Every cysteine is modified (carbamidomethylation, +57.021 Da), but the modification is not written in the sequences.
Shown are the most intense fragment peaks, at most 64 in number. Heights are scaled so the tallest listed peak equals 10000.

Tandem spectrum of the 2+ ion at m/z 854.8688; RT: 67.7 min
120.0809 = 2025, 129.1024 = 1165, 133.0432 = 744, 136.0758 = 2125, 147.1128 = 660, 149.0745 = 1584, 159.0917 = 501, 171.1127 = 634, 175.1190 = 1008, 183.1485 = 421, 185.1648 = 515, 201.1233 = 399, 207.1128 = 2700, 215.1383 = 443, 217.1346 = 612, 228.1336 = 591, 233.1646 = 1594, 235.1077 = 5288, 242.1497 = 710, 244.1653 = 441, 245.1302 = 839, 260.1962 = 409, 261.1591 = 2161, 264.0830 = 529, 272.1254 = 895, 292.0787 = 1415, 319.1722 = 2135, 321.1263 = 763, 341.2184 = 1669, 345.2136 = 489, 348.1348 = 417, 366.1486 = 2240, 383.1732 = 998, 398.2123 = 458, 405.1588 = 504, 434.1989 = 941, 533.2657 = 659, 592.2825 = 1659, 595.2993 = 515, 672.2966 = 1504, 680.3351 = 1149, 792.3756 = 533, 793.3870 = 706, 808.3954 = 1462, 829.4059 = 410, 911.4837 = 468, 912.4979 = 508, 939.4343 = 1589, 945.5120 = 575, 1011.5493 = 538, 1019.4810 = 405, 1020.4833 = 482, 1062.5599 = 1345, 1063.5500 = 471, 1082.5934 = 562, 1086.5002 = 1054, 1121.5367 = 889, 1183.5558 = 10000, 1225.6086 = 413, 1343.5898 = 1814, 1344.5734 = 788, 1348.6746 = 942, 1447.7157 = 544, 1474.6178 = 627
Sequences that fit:
#1 AYMCPFMQFVDSGR [near certain, 99%]
Modifications: only the fixed ones
Calculated mass: 1707.7208 Da
Mass error: +1.3 ppm
Explained intensity: 61%
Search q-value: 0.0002
Marked peaks:
120.0809: imm F
133.0432: imm C(cam)
136.0758: imm Y
175.1190: y1
207.1128: a2
217.1346: internal-PF-CO
235.1077: b2
245.1302: internal-PF
264.0830: internal-MC-CO
292.0787: internal-MC
319.1722: y3
348.1348: b3-H2O
366.1486: b3
405.1588: internal-CPF
434.1989: y4
533.2657: y5
592.2825: y10^2+
672.2966: y11^2+
680.3351: y6
808.3954: y7
939.4343: y8
1086.5002: y9
1183.5558: y10
1343.5898: y11
1474.6178: y12

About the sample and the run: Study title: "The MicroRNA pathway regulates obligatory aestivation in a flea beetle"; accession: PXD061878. The sample originates from Psylliodes chrysocephalus. Recorded for this sample: material: whole body, adult females (pool of 4). Enzyme: trypsin. Instrument = Q Exactive; fragmentation = HCD.